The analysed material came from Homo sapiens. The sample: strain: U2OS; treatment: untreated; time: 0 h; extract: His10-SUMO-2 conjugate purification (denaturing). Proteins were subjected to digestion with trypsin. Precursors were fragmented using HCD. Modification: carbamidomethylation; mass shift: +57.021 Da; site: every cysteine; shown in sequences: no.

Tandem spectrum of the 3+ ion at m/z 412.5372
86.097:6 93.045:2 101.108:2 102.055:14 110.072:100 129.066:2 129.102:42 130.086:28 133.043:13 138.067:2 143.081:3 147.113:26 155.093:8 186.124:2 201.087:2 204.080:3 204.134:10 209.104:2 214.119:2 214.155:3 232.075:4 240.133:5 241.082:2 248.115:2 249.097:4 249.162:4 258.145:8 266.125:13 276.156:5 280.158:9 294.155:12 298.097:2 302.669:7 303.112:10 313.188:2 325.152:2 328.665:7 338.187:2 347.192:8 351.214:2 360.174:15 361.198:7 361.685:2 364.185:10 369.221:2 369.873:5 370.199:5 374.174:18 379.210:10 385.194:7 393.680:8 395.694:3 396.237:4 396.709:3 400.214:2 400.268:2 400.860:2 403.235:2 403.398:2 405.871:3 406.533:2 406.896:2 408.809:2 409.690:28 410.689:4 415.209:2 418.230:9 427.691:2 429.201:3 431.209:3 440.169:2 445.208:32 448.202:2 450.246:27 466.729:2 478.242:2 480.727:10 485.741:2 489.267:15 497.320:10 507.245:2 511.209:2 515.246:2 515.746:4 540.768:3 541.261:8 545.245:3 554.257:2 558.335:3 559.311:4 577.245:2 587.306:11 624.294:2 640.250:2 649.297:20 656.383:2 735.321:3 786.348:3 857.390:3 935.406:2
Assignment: HQLAHCAAAEK
Probability: 99%
Chemical formula: C51H82N18O16S; Monoisotopic mass: 1234.5877 Da; Mass error: +1.7 ppm; Source protein: Zinc finger protein 319 (ZNF319, Q9P2F9); Protein positions: 446-456; Protein's organism: Homo sapiens
Matched peaks:
imm H	110.072
y1-H2O	129.102
b8 2+	445.208
y1-NH3	130.086
b7 2+	409.690
b4	450.246
y1	147.113
y6	649.297
b6 2+	374.174
y5	489.267
imm E	102.055
imm C(cam)	133.043
b2	266.125
b5 2+	294.155
b5	587.306
b9 2+	480.727
internal CAA	303.112
b3	379.210
y4	418.230
y10-NH3 2+	541.261
y3	347.192
y7 2+	393.680
y2-H2O	258.145
b3-H2O	361.198
imm L/I	86.097
y2	276.156
b2-NH3	249.097
a5	559.311
internal CA	232.075
b10 2+	545.245
y10-H2O 2+	540.768
internal AA	143.081
internal CA-CO	204.080
y8	857.390
y8 2+	429.201
a3	351.214
internal AAA	214.119
y9 2+	485.741
y6 2+	325.152
internal AE	201.087
internal QLA	313.188
imm K	101.108
internal AH	209.104
internal HC	298.097
prec-H2O 3+	406.533
internal AHCA	440.169
b2-H2O	248.115